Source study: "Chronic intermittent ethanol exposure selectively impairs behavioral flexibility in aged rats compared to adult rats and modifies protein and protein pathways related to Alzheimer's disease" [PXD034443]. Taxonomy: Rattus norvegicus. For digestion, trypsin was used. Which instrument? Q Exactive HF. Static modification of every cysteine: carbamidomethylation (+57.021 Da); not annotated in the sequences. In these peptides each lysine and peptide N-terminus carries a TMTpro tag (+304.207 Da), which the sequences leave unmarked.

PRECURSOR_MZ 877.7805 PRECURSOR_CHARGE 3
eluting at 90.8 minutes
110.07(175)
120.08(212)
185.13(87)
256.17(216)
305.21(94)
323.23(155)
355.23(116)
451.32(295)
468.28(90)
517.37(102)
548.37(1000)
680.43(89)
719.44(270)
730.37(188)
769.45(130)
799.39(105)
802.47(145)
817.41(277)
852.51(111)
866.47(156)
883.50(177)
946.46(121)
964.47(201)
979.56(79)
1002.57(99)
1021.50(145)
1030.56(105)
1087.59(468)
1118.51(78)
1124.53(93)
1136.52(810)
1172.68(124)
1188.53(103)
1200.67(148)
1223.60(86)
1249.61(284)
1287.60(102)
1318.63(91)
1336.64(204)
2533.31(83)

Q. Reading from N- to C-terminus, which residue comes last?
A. K, that is, lysine.

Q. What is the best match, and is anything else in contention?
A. YFDSFGDLSSASAIM[Oxidation]GNPK 0.99

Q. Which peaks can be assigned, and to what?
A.
548.37  y2
1136.52  b7
451.32  y1
1249.61  b8
817.41  b4
719.44  y4
120.08  imm. F
1336.64  b9
964.47  b5
730.37  b3
866.47  y5
1021.50  b6
802.47  y5-CH4SO
946.46  b5-H2O
799.39  b4-H2O
305.21  whole tag
1318.63  b9-H2O
468.28  b1
185.13  int(AI)
979.56  y6
1118.51  b7-H2O

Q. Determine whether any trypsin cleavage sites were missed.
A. Missed sites: 0.

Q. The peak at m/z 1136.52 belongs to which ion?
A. The identity of the m/z 1136.52 peak is b7: the first 7 residues (YFDSFGD), charge 1+.